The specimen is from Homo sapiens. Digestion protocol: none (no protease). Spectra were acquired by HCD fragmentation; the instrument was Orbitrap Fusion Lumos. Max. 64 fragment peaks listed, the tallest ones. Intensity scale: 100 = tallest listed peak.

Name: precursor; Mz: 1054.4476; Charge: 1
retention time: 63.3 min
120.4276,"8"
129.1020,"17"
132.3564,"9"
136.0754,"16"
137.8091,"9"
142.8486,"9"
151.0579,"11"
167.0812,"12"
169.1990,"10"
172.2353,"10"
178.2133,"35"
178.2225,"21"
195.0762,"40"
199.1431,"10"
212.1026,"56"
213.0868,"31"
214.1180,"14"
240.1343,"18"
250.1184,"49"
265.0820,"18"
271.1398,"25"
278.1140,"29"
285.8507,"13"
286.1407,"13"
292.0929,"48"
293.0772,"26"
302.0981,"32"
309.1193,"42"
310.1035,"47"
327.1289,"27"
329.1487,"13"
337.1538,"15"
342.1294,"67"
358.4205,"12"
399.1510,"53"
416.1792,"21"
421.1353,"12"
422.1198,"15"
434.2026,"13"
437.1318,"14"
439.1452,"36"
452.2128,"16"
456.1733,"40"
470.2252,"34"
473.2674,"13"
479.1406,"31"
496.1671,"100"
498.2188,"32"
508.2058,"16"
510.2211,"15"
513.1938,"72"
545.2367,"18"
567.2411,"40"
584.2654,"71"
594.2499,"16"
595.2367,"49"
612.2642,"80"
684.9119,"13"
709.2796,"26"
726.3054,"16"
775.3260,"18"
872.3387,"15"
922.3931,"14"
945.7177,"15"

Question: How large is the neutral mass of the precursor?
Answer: 1053.440 Da. Working: subtract the proton mass 1.00728 from the m/z, then multiply by 1.

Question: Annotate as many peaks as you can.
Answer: 329.1487: y2, 212.1026: b2, 327.1289: b3, 456.1733: b4, 513.1938: b5, 612.2642: b6, 726.3054: b7, 922.3931: y8-H2O, 439.1452: b4-NH3, 496.1671: b5-NH3, 594.2499: b6-H2O, 595.2367: b6-NH3, 709.2796: b7-NH3, 872.3387: b8-NH3, 584.2654: a6, 271.1398: int GVN, 286.1407: int EGV, 302.0981: int DEG, 342.1294: int PDE, 399.1510: int PDEG, 434.2026: int GVNY, 498.2188: int PDEGV, 136.0754: immonium Y

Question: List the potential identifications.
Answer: NPDEGVNYF
Reliability: 99%
Also possible: n/a

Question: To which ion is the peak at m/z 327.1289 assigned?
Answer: m/z 327.1289 is identified as b3, representing the first 3 residues (NPD), charge 1+.

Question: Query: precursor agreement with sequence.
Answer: The calculated m/z comes out at 1054.4476, for an error of 0.0 ppm.